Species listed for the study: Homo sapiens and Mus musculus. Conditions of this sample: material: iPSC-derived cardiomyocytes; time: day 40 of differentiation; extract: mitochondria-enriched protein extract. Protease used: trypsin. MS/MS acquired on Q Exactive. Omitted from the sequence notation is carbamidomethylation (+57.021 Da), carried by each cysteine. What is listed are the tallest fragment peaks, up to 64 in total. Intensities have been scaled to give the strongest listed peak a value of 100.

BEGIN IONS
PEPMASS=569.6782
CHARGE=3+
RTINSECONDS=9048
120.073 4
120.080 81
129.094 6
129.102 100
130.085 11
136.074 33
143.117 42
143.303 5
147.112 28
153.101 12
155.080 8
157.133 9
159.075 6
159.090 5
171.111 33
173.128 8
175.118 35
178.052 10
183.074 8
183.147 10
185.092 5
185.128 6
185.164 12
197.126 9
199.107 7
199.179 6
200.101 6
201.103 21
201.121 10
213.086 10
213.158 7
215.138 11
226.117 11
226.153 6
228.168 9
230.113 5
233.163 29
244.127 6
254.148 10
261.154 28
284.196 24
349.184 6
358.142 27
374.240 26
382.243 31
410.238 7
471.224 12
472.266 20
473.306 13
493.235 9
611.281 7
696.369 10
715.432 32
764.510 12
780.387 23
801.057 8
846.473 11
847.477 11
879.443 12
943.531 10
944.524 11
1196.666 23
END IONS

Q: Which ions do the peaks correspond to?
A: 129.102 (y1-H2O), 143.117 (a2), 171.111 (b2), 715.432 (y6), 382.243 (internal VKPG), 147.112 (y1), 261.154 (y2), 358.142 (internal PME), 374.240 (y3), 284.196 (b3), 1196.666 (y11), 472.266 (y8++), 473.306 (y4), 471.224 (internal PMEI), 153.101 (b2-H2O), 847.477 (y7 iso1), 846.473 (y7), 130.085 (y1-NH3), 254.148 (internal PGV), 943.531 (y8), 611.281 (internal PGVPME), 244.127 (y2-NH3)

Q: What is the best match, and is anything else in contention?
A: VAIVKPGVPMEIVLNK, secure

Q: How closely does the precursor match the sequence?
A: A theoretical m/z of 569.6794 puts the error at -2.2 ppm.

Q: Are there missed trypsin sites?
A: No site was missed.